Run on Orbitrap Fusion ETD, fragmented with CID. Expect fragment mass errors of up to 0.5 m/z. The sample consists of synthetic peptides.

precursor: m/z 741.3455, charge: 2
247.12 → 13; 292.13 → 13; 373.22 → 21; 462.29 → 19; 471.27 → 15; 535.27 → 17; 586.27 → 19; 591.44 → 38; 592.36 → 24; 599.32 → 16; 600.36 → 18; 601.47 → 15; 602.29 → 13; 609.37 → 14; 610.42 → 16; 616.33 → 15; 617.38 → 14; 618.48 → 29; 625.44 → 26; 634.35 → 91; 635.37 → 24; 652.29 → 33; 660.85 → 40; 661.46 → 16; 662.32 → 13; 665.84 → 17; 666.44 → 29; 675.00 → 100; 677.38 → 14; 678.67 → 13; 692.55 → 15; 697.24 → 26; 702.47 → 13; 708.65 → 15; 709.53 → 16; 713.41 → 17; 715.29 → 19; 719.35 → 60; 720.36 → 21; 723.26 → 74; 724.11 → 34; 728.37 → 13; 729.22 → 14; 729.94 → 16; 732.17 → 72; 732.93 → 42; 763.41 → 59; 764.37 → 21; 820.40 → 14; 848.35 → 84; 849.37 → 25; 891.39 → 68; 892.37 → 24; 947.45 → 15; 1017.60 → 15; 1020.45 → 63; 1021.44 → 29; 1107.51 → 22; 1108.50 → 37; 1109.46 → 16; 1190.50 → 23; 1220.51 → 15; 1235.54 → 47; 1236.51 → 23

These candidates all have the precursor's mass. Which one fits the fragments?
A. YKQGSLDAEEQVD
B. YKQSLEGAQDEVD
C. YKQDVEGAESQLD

C

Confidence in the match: near certain
Peak annotations: y2+ 247.12, b2+ 292.13, y4+ 462.29, b4+ 535.27, y5+ 591.44, b5-H2O+ 616.33, b11++ 618.48, b5+ 634.35, b5+ iso1 635.37, y6+ 662.32, b12++ 675.00, y7+ 719.35, y7+ iso1 720.36, parent-H2O++ 732.17, b6+ 763.41, b6+ iso1 764.37, b7+ 820.40, y8+ 848.35, y8+ iso1 849.37, b8+ 891.39, b8+ iso1 892.37, y9+ 947.45, b9+ 1020.45, b9+ iso1 1021.44, b10+ 1107.51, y11+ 1190.50, b11+ 1235.54, b11+ iso1 1236.51